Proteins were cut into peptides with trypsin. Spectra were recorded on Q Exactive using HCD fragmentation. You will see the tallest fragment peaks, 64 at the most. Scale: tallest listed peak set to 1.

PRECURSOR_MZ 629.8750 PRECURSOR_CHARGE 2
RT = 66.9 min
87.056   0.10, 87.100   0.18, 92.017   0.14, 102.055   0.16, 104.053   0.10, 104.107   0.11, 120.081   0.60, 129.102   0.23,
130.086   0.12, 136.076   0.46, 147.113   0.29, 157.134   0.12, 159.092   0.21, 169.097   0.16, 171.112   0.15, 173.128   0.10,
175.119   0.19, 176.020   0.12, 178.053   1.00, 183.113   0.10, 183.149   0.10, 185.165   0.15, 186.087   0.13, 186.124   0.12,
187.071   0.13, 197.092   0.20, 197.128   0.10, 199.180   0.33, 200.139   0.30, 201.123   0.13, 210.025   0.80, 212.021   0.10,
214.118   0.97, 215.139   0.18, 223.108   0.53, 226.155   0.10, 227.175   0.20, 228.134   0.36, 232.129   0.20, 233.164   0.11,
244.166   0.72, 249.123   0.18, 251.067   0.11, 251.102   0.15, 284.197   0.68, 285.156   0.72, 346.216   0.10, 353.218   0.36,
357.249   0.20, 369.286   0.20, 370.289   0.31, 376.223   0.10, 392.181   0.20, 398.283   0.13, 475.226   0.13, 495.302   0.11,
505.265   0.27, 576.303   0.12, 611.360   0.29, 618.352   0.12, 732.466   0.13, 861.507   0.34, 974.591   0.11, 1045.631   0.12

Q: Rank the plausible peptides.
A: VNAIEYVIIPK
Match confidence: 99%

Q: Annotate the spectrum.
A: 214.118 b2; 285.156 b3; 244.166 y2; 136.076 Imm-Y; 861.507 y7; 147.113 y1; 505.265 int(IEYV); 129.102 y1-18; 197.092 b2-17; 392.181 int(EYV); 357.249 y3; 102.055 Imm-E; 732.466 y6; 1045.631 y9; 130.086 y1-17; 186.124 a2; 974.591 y8; 226.155 y2-18; 376.223 int(YVI); 87.056 Imm-N

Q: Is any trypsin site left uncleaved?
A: Missed cleavages: none.